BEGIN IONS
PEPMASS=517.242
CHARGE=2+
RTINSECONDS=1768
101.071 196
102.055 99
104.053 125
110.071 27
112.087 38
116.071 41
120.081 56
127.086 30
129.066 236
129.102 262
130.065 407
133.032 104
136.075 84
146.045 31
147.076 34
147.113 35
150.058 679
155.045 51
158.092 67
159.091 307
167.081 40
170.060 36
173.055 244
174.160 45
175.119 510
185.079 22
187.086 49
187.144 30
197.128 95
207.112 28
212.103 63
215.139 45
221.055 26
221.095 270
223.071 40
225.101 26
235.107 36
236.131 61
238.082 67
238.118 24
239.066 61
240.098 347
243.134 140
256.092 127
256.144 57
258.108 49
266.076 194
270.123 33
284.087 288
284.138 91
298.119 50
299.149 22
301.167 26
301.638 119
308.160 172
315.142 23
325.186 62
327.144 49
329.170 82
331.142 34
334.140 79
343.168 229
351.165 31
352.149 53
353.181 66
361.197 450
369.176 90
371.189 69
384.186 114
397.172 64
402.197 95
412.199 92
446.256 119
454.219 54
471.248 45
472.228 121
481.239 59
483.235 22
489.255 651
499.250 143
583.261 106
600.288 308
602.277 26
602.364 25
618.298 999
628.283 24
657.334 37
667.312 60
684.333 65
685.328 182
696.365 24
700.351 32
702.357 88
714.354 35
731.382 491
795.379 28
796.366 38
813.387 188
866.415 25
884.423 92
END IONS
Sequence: KGDTPWQAM
How sure: 98%
Also possible: none in contention
PTMs: none
Chemical formula: C45H68N12O14S
Matched intensity: 25%
Bonds covered: 5 of 8
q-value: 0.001
Specificity: one end was not made by the enzyme
Order not shown by the fragments: K1-T4
Peaks accounted for:
- 150.058: y1
- 221.095: y2
- 402.197: b4
- 499.250: b5
- 685.328: b6
- 343.168: b6^2+
- 813.387: b7
- 884.423: b8
- 331.142: y3-H2O
- 384.186: b4-H2O
- 481.239: b5-H2O
- 667.312: b6-H2O
- 795.379: b7-H2O
- 796.366: b7-NH3
- 866.415: b8-H2O
- 657.334: a6
- 412.199: internal-PWQ
- 483.235: internal-PWQA
- 101.071: Q immonium
- 104.053: M immonium
- 159.091: W immonium

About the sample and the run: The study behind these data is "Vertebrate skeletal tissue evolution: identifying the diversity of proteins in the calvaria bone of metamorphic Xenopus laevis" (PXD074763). Sample organism: Xenopus laevis. Stage NF60 calvaria cleaned with collagenase/trypsin and dried, chondroitinase-treated, then extracted sequentially with 4 M guanidine (E1) and 0.5 M EDTA (E2). SP3 cleanup and trypsin digestion, reversed-phase nanoLC on UltiMate 3000 with Q Exactive HF-X, HCD. Proteins were proteolysed with trypsin. Fragmentation was carried out by HCD, with Q Exactive HF-X as the instrument.